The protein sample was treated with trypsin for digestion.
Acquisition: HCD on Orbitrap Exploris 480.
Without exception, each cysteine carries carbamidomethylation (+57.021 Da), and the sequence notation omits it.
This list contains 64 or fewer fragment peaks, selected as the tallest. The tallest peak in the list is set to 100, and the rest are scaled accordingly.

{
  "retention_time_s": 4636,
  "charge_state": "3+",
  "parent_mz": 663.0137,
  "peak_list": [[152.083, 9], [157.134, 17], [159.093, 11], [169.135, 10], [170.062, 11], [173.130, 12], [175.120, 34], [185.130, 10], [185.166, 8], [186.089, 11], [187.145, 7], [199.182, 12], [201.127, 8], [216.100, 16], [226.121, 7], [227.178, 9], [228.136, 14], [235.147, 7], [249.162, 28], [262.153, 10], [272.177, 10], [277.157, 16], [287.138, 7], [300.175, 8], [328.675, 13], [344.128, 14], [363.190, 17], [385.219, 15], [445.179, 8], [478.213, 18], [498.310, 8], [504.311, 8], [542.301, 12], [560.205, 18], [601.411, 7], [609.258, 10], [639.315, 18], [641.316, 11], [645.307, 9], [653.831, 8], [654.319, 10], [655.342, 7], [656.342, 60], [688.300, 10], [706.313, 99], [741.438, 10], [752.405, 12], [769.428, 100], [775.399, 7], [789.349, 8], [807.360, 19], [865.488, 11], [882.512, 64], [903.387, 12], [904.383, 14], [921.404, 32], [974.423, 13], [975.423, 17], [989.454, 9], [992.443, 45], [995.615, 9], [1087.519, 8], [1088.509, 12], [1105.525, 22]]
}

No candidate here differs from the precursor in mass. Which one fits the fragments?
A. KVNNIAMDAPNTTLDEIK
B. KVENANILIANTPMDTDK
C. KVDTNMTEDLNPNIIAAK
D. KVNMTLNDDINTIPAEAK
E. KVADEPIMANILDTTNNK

Option B: KVENANILIANTPMDTDK.

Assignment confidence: secure
Ions assigned:
* 157.134 = int. IA-CO
* 185.130 = int. IA
* 186.089 = int. NA
* 199.182 = int. IL-CO
* 216.100 = int. NT
* 227.178 = int. IL
* 228.136 = int. NI
* 287.138 = int. ANT
* 328.675 = b(6)^2+
* 344.128 = int. PMD
* 363.190 = y(3)
* 385.219 = b(7)^2+
* 445.179 = int. TPMD
* 478.213 = y(4)
* 542.301 = b(5)
* 560.205 = int. PMDTD
* 609.258 = y(5)
* 639.315 = b(6)-NH3
* 656.342 = b(6)
* 688.300 = y(6)-H2O
* 706.313 = y(6)
* 752.405 = b(7)-NH3
* 769.428 = b(7)
* 789.349 = y(7)-H2O
* 807.360 = y(7)
* 865.488 = b(8)-NH3
* 882.512 = b(8)
* 903.387 = y(8)-H2O
* 904.383 = y(8)-NH3
* 921.404 = y(8)
* 974.423 = y(9)-H2O
* 975.423 = y(9)-NH3
* 992.443 = y(9)
* 1087.519 = y(10)-H2O
* 1088.509 = y(10)-NH3
* 1105.525 = y(10)